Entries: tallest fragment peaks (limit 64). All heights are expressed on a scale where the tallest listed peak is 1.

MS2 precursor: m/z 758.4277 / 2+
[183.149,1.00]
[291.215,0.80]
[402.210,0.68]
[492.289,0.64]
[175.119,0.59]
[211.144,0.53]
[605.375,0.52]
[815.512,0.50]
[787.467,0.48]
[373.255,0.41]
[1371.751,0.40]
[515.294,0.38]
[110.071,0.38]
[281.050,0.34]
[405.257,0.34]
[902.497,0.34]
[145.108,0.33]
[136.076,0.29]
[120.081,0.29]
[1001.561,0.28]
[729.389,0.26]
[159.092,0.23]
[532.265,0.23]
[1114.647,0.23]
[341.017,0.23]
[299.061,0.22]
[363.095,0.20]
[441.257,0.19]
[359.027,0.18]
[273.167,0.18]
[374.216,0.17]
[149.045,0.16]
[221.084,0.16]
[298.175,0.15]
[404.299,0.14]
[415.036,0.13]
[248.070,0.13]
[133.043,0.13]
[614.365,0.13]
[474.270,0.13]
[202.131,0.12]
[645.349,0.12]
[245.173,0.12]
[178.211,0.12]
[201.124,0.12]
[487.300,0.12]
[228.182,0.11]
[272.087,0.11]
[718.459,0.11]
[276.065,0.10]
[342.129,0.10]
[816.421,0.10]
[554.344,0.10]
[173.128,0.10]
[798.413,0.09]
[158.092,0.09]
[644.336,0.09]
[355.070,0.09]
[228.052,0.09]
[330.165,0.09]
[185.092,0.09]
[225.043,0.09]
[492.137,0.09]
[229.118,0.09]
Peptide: [iTRAQ4plex]-GAELVDSVLDVVR
Match confidence: 0.99
Competing matches: n/a
PTMs: an iTRAQ 4-plex tag on the N-terminus | Molecular formula: C63[13C]3H114N17[15N]O22 | Calculated monoisotopic mass: 1514.8426 Da | Error: -1.2 ppm | Share of listed intensity explained: 33% | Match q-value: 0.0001 | Precursor neutral mass: 1514.841 Da | Peptide ends: one end was not made by the enzyme | Residues the ladder does not order: V8-D10
Identified fragments: 145.108 (cleaved tag); 158.092 (y1-NH3); 175.119 (y1); 202.131 (b1); 245.173 (a2); 273.167 (b2); 373.255 (y3); 374.216 (a3); 402.210 (b3); 487.300 (a4); 515.294 (b4); 614.365 (b5); 729.389 (b6); 787.467 (y7); 798.413 (b7-H2O); 816.421 (b7); 902.497 (y8); 1001.561 (y9); 1114.647 (y10)

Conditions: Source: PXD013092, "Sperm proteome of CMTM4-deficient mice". Sample organism: Mus musculus. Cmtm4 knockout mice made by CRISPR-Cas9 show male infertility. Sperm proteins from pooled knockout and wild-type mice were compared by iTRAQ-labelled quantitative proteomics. Experimental condition: material: sperm; itraq mix: Cmtm4 knockout and wild type. Enzyme: trypsin. Acquired on Q Exactive.